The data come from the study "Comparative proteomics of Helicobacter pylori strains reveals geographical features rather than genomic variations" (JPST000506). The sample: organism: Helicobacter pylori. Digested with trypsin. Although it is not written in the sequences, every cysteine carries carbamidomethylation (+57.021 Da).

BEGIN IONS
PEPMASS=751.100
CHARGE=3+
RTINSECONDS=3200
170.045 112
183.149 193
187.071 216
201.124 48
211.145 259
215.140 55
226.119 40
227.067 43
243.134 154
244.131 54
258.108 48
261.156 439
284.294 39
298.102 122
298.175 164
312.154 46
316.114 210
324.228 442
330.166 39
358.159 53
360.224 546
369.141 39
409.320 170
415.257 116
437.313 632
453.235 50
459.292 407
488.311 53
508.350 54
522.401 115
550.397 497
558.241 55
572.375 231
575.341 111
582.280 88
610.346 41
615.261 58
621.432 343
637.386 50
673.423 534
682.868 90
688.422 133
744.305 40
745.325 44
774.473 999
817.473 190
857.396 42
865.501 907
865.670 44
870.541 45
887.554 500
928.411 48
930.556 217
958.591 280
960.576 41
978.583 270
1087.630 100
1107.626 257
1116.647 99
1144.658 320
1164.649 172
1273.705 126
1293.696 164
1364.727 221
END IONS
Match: PLLIIAEDIEGEALTTLVVNK
ID confidence: 90%
Runners-up: none close
PTMs: none | Calculated monoisotopic mass: 2250.2723 Da | Order not shown by the fragments: P1-L2, E7-D8, N20-K21
Matched peaks: a2 at 183.149, EG internal at 187.071, b2 at 211.145, LT internal at 215.140, IE internal at 243.134, y2-NH3 at 244.131, GEA internal at 258.108, y2 at 261.156, AED-H2O internal at 298.102, AED internal at 316.114, b3 at 324.228, EDI internal at 358.159, y3 at 360.224, a4 at 409.320, TTLV internal at 415.257, b4 at 437.313, y4 at 459.292, a5 at 522.401, b5 at 550.397, y5 at 572.375, b6 at 621.432, y6 at 673.423, y7 at 774.473, b8 at 865.501, y8-NH3 at 870.541, y8 at 887.554, y9 at 958.591, b9-H2O at 960.576, b9 at 978.583, y10 at 1087.630, b10 at 1107.626, y11 at 1144.658, b11 at 1164.649, y12 at 1273.705, b12 at 1293.696, b13 at 1364.727